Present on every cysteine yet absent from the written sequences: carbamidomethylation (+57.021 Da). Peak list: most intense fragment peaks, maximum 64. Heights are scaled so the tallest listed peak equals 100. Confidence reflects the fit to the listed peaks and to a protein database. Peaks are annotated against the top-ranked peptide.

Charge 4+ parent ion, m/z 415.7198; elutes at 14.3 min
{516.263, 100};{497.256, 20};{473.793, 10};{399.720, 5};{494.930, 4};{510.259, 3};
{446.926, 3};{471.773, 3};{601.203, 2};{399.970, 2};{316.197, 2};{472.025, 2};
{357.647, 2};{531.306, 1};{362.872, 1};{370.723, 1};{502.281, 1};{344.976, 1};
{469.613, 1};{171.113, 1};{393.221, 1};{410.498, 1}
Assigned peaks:
473.79 y8^2
316.20 y8^3
531.31 y9^2
497.26 y13^3
516.26 y14^3
171.11 b2
357.65 b7^2
510.26 b14^3
399.72 parent-64^4
399.97 parent-64^4 M+1
Possible identities: {"IGGSM(ox)HDVRSKSRTL": "90%"}
Monoisotopic mass: 1658.8522 Da
Mass error: -1.3 ppm
Cleavages seen: 5 of 14
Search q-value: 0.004
Stretches of unproven order: G3-H6, V8-T14

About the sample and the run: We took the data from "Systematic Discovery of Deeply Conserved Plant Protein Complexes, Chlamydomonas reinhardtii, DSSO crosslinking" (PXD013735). Sample origin: Chlamydomonas reinhardtii. Co-fractionation and crosslinking mass spectrometry to discover conserved protein complexes in Chlamydomonas reinhardtii. A native cell extract was separated by size exclusion chromatography. Each fraction was crosslinked with DSSO and digested with trypsin or chymotrypsin, and each digest was run twice. Conditions of this sample: run type: fraction series; strain: UTEX 90; material: whole-cell native extract; treatment: DSSO crosslinking (0.5 mM, 1 hour); extract: size exclusion chromatography fraction of native extract; fraction: SEC fraction 16. Digestion enzyme: chymotrypsin. Spectra were recorded on Orbitrap Fusion Lumos using CID fragmentation.